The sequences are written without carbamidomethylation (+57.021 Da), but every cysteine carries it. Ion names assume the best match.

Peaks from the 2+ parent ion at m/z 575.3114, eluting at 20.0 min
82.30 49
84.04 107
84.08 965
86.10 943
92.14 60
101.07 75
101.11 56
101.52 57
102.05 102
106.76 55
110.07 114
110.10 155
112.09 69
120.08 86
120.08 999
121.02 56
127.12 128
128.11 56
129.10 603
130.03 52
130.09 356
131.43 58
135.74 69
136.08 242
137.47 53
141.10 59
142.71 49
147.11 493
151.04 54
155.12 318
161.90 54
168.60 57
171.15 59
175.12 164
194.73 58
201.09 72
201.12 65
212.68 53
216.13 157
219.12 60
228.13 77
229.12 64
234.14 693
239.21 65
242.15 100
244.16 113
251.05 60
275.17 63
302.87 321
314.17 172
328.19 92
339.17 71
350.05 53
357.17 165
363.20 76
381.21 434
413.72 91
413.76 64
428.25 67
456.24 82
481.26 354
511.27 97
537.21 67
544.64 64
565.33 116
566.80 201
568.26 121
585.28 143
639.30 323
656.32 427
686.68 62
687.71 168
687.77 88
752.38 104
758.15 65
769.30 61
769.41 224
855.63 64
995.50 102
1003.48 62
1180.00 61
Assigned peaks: {"147.11": "y1 +K", "234.14": "y2 +S", "381.21": "y3 +F", "565.33": "y5 +AI", "995.50": "y9", "155.12": "b1 +(+26)-K", "242.15": "b2 +S", "357.17": "b3 +D", "456.24": "b4 +V", "585.28": "b5 +E", "656.32": "b6 +A", "769.41": "b7 +I", "129.10": "y1-18", "130.09": "y1-17", "216.13": "y2-18", "363.20": "y3-18", "339.17": "b3-18", "568.26": "b5-17", "639.30": "b6-17", "752.38": "b7-17", "127.12": "a1", "428.25": "a4", "566.80": "precursor-17^2", "201.09": "internal EA", "201.12": "internal VE-28", "229.12": "internal VE", "314.17": "internal EAI", "84.04": "E-18 immonium", "84.08": "K-17 immonium", "86.10": "L/I immonium", "101.11": "K immonium", "102.05": "E immonium", "120.08": "F immonium"}
Candidate peptides: {"(+26)-KSDVEAIFSK": 0.90}
Modifications: an acetaldehyde adduct on the N-terminus | Theoretical neutral mass: 1148.6077 Da | Error: +0.4 ppm | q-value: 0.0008 | From protein: Heterogeneous nuclear ribonucleoproteins C1/C2 (Hnrnpc, Q9Z204) | Neutral mass: 1148.608 Da | Order not fixed by the main ion series: none

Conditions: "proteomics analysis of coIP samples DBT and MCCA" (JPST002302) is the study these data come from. The sample derives from Mus musculus. The sample: genotype: wild type; treatment: IgG control pull-down. Digestion enzyme: trypsin. The instrument in this experiment was Q Exactive; ions were fragmented by HCD.